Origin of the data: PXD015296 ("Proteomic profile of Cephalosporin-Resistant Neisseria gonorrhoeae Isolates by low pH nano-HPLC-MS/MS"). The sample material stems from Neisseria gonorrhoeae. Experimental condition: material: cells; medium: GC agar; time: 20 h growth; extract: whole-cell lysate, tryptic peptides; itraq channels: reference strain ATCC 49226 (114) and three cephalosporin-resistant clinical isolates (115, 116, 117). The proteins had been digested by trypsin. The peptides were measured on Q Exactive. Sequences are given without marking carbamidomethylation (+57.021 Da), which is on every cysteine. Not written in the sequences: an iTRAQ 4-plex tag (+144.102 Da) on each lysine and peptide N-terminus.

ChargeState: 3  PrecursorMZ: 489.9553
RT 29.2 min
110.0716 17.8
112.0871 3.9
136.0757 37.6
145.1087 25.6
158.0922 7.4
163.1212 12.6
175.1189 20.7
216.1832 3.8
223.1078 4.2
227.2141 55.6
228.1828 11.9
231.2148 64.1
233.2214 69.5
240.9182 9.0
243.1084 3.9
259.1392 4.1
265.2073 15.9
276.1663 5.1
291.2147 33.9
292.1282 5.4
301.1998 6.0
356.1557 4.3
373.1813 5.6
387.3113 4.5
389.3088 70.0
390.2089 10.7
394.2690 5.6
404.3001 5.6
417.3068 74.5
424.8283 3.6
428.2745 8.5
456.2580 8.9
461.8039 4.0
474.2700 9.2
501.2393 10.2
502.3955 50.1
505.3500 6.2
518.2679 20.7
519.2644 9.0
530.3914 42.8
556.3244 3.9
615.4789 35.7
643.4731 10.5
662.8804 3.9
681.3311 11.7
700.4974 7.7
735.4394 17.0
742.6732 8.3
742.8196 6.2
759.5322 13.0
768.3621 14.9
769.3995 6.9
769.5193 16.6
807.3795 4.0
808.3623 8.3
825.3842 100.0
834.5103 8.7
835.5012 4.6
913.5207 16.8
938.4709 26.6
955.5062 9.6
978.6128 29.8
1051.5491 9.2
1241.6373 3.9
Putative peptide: KIIGSYQNTR [99%]
PTMs: only the fixed ones; Chemical formula: C59[13C]6H110N18[15N]2O18; Mass error: -0.6 ppm; Backbone bonds with an ion: 9 of 9; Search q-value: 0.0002; Residues the ladder does not order: none
Peak labels:
110.0716 17.8 [n/a]
112.0871 3.9 [imm R-NH3]
136.0757 37.6 [imm Y]
145.1087 25.6 [cleaved tag]
158.0922 7.4 [y1-NH3]
163.1212 12.6 [n/a]
175.1189 20.7 [y1]
216.1832 3.8 [n/a]
223.1078 4.2 [n/a]
227.2141 55.6 [n/a]
228.1828 11.9 [n/a]
231.2148 64.1 [n/a]
233.2214 69.5 [n/a]
240.9182 9.0 [n/a]
243.1084 3.9 [QN internal]
259.1392 4.1 [y2-NH3]
265.2073 15.9 [n/a]
276.1663 5.1 [y2]
291.2147 33.9 [n/a]
292.1282 5.4 [YQ internal]
301.1998 6.0 [n/a]
356.1557 4.3 [n/a]
373.1813 5.6 [y3-NH3]
387.3113 4.5 [n/a]
389.3088 70.0 [a1]
390.2089 10.7 [y3]
394.2690 5.6 [b5(2+)]
404.3001 5.6 [n/a]
417.3068 74.5 [b1]
424.8283 3.6 [n/a]
428.2745 8.5 [n/a]
456.2580 8.9 [n/a]
461.8039 4.0 [n/a]
474.2700 9.2 [n/a]
501.2393 10.2 [y4-NH3]
502.3955 50.1 [a2]
505.3500 6.2 [n/a]
518.2679 20.7 [y4]
519.2644 9.0 [n/a]
530.3914 42.8 [b2]
556.3244 3.9 [n/a]
615.4789 35.7 [a3]
643.4731 10.5 [b3]
662.8804 3.9 [n/a]
681.3311 11.7 [y5]
700.4974 7.7 [b4]
735.4394 17.0 [n/a]
742.6732 8.3 [n/a]
742.8196 6.2 [n/a]
759.5322 13.0 [n/a]
768.3621 14.9 [y6]
769.3995 6.9 [n/a]
769.5193 16.6 [b5-H2O]
807.3795 4.0 [y7-H2O]
808.3623 8.3 [y7-NH3]
825.3842 100.0 [y7]
834.5103 8.7 [n/a]
835.5012 4.6 [n/a]
913.5207 16.8 [n/a]
938.4709 26.6 [y8]
955.5062 9.6 [n/a]
978.6128 29.8 [n/a]
1051.5491 9.2 [y9]
1241.6373 3.9 [n/a]